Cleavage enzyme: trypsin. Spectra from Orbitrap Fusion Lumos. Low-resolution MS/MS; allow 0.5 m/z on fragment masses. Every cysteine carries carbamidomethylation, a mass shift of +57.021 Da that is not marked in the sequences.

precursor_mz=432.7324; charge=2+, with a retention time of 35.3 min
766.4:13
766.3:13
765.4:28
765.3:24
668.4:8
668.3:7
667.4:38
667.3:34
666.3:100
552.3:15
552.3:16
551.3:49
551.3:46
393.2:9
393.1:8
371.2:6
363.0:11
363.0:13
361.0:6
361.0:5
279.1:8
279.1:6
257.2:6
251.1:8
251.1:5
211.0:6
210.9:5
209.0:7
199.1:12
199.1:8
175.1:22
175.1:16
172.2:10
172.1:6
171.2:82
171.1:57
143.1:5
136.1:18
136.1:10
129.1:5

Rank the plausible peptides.
VVDYNVR
Match confidence: very high, 98%

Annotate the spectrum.
136.1 imm Y; 171.2 a2; 175.1 y1; 199.1 b2; 257.2 y2-NH3; 371.2 y3-NH3; 551.3 y4; 552.3 y4 isotope; 666.3 y5; 667.3 y5 isotope; 765.4 y6; 766.3 y6 isotope

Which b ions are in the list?
b2.

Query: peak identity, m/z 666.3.
Assignment for m/z 666.3: y5, i.e. the last 5 residues (DYNVR), charge 1+.

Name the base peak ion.
The ion observed at m/z 666.3 is y5. It represents the last 5 residues (DYNVR), charge 1+.